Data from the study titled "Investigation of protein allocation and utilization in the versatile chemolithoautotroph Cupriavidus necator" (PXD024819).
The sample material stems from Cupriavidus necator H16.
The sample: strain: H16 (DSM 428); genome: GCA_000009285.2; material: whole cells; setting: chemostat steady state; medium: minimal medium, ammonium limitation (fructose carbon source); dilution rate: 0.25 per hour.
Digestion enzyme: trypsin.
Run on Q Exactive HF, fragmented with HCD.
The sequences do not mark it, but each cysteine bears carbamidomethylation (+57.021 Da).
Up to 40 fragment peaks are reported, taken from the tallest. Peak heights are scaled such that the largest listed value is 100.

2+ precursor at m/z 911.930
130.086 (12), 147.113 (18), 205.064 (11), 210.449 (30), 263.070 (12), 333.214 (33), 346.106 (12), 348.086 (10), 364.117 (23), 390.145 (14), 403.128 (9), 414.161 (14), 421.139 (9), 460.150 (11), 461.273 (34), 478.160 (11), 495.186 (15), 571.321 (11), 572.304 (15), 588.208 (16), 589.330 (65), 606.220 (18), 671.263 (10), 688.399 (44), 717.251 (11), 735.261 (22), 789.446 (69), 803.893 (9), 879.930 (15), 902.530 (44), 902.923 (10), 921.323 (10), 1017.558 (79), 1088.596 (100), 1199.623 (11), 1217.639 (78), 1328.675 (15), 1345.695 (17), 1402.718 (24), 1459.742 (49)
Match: TDM[Oxidation]GGQEADLTVQQSVK
Assignment confidence: 0.99
Modified residues: oxidation on M3; Elemental formula: C73H123N21O31S; Theoretical neutral mass: 1821.8415 Da; Explained intensity: 95%; Cleavages seen: 14 of 16; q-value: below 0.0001; Neutral mass: 1821.845 Da
Assignments:
| m/z | ion |
|---|---|
| 130.086 | y1-17 |
| 147.113 | y1 |
| 205.064 | internal M[Oxidation]G |
| 263.070 | internal DM[Oxidation] |
| 333.214 | y3 |
| 346.106 | b3-18 |
| 364.117 | b3 |
| 390.145 | internal M[Oxidation]GGQ |
| 403.128 | b4-18 |
| 414.161 | b5-64 |
| 421.139 | b4 |
| 460.150 | b5-18 |
| 461.273 | y4 |
| 478.160 | b5 |
| 571.321 | y5-18 |
| 572.304 | y5-17 |
| 588.208 | b6-18 |
| 589.330 | y5 |
| 606.220 | b6 |
| 671.263 | b7-64 |
| 688.399 | y6 |
| 717.251 | b7-18 |
| 735.261 | b7 |
| 789.446 | y7 |
| 803.893 | y15^2 |
| 879.930 | prec-64^2 |
| 902.530 | y8 |
| 902.923 | prec-18^2 |
| 921.323 | b9 |
| 1017.558 | y9 |
| 1088.596 | y10 |
| 1199.623 | y11-18 |
| 1217.639 | y11 |
| 1328.675 | y12-17 |
| 1345.695 | y12 |
| 1402.718 | y13 |
| 1459.742 | y14 |